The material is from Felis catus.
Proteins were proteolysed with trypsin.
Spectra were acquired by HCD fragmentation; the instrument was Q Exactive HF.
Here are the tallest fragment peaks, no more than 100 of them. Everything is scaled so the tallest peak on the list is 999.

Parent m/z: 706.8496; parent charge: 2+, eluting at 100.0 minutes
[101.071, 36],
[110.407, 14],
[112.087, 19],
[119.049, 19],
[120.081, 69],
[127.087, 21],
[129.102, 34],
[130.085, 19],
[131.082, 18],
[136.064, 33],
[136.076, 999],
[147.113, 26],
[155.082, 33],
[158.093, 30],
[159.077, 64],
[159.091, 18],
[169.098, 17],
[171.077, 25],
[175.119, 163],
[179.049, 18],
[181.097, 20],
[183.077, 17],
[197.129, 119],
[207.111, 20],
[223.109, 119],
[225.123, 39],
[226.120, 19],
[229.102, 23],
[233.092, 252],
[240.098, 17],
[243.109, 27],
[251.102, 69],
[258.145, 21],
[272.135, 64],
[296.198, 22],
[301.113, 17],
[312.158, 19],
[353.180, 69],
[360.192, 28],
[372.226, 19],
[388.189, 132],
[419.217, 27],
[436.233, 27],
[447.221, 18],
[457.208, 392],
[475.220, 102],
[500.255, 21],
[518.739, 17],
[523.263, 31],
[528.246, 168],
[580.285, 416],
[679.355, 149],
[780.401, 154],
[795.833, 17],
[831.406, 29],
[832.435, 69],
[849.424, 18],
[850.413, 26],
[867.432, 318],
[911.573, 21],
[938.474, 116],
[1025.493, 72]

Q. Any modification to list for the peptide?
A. Yep: cyclisation to pyroglutamate on the N-terminus.

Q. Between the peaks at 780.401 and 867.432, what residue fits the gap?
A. Peak-to-peak difference 87.031; matches serine (S), residue mass 87.032.

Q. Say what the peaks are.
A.
y1: 175.119
y3: 436.233
y4: 523.263
y5: 580.285
y6: 679.355
y7: 780.401
y8: 867.432
y9: 938.474
y10: 1025.493
b2: 225.123
b3: 388.189
b4: 475.220
y1-NH3: 158.093
y2-NH3: 272.135
y8-H2O: 849.424
y8-NH3: 850.413
b2-H2O: 207.111
b4-H2O: 457.208
b5-H2O: 528.246
a2: 197.129
a3: 360.192
internal SA-CO: 131.082
internal SA: 159.077
internal YS-CO: 223.109
internal YS-H2O: 233.092
internal YS: 251.102
internal TVG: 258.145
immonium Q: 101.071
immonium R-NH3: 112.087
immonium F: 120.081
immonium Y: 136.076

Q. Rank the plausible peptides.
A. (pyro)-QLYSASTVGSFNR (confident, 99%)

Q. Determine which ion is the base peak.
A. The annotation at m/z 136.076 is immonium Y, which stands for the immonium ion of tyrosine.

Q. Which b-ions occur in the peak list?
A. b2, b3 and b4.

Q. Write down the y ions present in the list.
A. y1, y3, y4, y5, y6, y7, y8, y9 and y10.

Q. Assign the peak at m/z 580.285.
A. m/z 580.285 is labelled y5, which refers to the last 5 residues (GSFNR), charge 1+.